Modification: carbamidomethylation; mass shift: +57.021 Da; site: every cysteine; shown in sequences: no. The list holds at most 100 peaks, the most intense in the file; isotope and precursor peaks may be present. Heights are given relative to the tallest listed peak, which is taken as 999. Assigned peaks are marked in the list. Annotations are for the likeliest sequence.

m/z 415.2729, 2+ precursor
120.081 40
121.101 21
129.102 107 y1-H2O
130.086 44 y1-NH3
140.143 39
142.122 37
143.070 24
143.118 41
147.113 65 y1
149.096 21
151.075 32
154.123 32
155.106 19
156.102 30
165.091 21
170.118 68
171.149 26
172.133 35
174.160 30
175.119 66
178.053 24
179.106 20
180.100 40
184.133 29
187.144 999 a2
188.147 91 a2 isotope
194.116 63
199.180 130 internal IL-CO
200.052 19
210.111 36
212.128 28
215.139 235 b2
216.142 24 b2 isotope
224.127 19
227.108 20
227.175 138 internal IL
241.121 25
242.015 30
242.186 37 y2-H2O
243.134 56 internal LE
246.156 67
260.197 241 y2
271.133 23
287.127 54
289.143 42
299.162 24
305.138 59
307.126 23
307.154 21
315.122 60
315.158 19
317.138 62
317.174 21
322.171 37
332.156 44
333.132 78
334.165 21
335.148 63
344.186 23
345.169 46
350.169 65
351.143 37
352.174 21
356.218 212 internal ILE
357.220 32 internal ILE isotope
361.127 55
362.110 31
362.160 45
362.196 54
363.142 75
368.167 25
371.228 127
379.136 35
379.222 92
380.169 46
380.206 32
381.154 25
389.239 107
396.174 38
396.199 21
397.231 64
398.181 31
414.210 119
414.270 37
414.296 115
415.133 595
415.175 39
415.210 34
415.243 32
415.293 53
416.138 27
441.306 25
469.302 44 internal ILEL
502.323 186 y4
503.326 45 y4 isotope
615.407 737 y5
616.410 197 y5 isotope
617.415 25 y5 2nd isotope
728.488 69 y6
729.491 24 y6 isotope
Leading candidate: TILELLK
Match probability: 60%
Other candidates: TILLELK (35%)
The order of two neighbouring residues is in doubt.

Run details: Proteolysis was carried out with trypsin. Analysis was carried out on Q Exactive HF.